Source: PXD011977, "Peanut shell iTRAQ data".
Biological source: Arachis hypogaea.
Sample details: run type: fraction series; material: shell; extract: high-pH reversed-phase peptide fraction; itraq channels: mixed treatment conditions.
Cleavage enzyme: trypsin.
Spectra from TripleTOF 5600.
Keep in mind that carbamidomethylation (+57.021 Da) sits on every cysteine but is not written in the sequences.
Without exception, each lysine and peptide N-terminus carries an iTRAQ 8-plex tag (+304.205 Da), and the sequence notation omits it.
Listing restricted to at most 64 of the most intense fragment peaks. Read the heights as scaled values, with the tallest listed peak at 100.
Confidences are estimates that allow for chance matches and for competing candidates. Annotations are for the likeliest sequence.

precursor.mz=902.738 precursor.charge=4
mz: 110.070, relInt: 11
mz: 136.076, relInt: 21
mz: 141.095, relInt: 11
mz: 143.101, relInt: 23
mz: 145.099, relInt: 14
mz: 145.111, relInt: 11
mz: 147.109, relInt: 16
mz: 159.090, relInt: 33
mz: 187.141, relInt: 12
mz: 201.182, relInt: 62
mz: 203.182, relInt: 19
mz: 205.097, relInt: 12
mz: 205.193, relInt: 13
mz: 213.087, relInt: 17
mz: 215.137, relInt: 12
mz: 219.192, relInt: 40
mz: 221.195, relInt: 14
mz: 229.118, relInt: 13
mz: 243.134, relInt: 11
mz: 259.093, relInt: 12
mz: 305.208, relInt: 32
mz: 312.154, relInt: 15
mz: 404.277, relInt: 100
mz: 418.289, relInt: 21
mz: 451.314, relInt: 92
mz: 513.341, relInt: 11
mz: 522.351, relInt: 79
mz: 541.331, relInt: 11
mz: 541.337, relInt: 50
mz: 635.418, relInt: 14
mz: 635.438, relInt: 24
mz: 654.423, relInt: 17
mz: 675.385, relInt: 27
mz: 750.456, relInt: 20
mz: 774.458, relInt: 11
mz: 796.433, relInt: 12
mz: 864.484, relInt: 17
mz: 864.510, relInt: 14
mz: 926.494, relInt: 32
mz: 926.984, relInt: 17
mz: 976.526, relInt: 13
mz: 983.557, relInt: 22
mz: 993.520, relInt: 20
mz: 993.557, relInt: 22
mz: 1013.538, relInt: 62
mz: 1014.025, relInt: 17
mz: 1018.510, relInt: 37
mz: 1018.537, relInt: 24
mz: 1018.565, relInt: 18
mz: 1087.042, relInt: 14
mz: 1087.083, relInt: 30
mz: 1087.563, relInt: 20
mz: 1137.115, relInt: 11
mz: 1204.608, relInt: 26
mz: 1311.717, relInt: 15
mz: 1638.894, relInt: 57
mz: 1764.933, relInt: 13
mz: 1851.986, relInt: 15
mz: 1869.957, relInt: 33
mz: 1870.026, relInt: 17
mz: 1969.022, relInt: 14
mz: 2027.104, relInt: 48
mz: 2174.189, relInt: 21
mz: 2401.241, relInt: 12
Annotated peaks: 110.070 is imm(H); 187.141 is int(LT-28); 205.097 is int(GF); 215.137 is int(LT); 229.118 is int(LD); 243.134 is int(LE); 305.208 is whole tag; 404.277 is b1; 451.314 is y1; 513.341 is a2; 522.351 is y2; 541.337 is b2; 635.438 is y3; 654.423 is b3; 750.456 is y4; 864.510 is y5; 926.494 is b15-18^2; 926.984 is b15-17^2; 976.526 is y6-17; 983.557 is b6; 993.557 is y6; 1013.538 is b17^2; 1087.083 is b18^2; 1311.717 is b9; 1638.894 is b12; 1764.933 is b14-18; 1851.986 is b15-18; 1869.957 is b15; 1969.022 is b16; 2401.241 is b20
Sequence: VHILTDGRDVLDGSSVGFVETLENDLAK (confident)
Modifications: only the fixed ones | Molecular formula: C144[13C]14H259N41[15N]2O52 | Calculated monoisotopic mass: 3606.9355 Da | Bond coverage: 17 of 27 | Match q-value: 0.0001 | Source protein: 2,3-bisphosphoglycerate-independent phosphoglycerate mutase (Ahy_A04g018609, A0A445DE35) | Location: 164-191 | Order not shown by the fragments: L4-D6, G7-D9, V10-D12, G13-S15, V19-E20, T21-L22